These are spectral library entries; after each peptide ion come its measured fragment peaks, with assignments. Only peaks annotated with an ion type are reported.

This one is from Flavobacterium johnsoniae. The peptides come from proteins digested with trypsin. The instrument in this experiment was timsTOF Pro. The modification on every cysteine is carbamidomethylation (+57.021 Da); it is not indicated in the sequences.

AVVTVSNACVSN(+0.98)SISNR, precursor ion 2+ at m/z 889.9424
270.182 13 b3
289.160 36 y2
371.224 25 b4
452.284 100 b5-18
470.294 29 b5
489.279 21 y4
576.304 16 y5
653.352 23 b7-18
724.406 13 b8-18
742.408 22 b8
755.356 34 y14^2
778.370 42 y7
804.890 27 y15^2
877.443 24 y8
983.489 16 b10-18
1037.461 11 y9
1108.509 34 y10
1309.594 43 y12
1509.699 17 y14
Confidence: high, 95%

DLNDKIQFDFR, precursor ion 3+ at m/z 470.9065
201.120 6 a2
322.186 46 y2
358.170 20 internal NDK
419.203 4 y3-18
437.211 17 y3
468.258 5 y7-18^2
504.242 5 internal IQFD
582.798 5 y9-18^2
584.275 21 y4
591.798 16 y9^2
694.332 12 y5-18
695.314 20 y5-17
712.341 100 y5
825.425 47 y6
1068.547 5 y8
Confidence: very high, 99%

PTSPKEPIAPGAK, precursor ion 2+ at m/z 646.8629
268.127 2 b3-18
372.225 10 y4
443.260 3 y5
547.818 4 y11^2
589.831 2 y12-17^2
598.343 1 y12^2
622.324 2 b6-18
636.375 1 y7-17
640.327 2 b6
653.397 7 y7
850.467 1 b8
921.504 10 b9
1007.590 5 y10
1094.621 11 y11
1146.605 1 b12
1292.722 100 p
Confidence: very high, 99%

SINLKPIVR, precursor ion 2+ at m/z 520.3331
201.120 2 b2
287.167 1 a3
315.165 17 b3
339.235 1 internal LKP
387.271 5 y3
400.253 4 a4
411.766 3 y7-17^2
420.281 14 y7^2
428.245 2 b4
467.302 2 y4-17
476.822 3 y8^2
484.323 89 y4
511.334 3 p-18^2
595.382 5 y5-17
612.418 35 y5
635.376 1 b6-18
725.497 24 y6
822.524 2 y7-17
839.543 53 y7
952.614 1 y8
1039.660 100 p
Confidence: very high, 99%